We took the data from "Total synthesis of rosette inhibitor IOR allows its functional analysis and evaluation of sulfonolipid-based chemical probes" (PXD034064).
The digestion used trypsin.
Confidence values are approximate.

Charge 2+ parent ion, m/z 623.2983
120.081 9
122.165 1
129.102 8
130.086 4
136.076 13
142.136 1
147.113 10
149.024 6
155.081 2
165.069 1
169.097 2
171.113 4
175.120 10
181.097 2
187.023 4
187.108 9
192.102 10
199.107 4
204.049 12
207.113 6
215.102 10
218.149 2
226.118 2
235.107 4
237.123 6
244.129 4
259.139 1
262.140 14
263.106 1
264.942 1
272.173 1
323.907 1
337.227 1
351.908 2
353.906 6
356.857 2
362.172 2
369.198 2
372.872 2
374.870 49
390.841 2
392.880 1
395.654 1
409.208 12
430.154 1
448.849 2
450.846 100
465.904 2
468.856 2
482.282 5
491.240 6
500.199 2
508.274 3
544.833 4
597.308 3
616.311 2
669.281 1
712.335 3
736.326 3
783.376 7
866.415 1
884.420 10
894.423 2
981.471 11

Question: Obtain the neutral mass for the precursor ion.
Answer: M = (m/z − 1.00728) × 2 = 1244.582 Da.

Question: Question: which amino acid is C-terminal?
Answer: It is arginine (R).

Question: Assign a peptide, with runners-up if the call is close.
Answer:
- YTPTADDIGHR (99%)

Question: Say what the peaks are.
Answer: 175.120 -> y1 +R, 369.198 -> y3 +GH, 482.282 -> y4 +I, 597.308 -> y5 +D, 712.335 -> y6 +D, 783.376 -> y7 +A, 884.420 -> y8 +T, 981.471 -> y9 +P, 491.240 -> y9²⁺, 362.172 -> b3 +YTP, 866.415 -> y8-H2O, 237.123 -> a2, 136.076 -> Imm-Y

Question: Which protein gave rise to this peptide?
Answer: Endonuclease/exonuclease/phosphatase domain-containing protein (PTSG_10930, F2URF1, Salpingoeca rosetta), residues 339 to 349.

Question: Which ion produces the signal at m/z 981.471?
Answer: m/z 981.471: y9, the last 9 residues (PTADDIGHR), charge 1+.

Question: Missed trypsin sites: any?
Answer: No site was missed.

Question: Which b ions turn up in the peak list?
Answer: b3.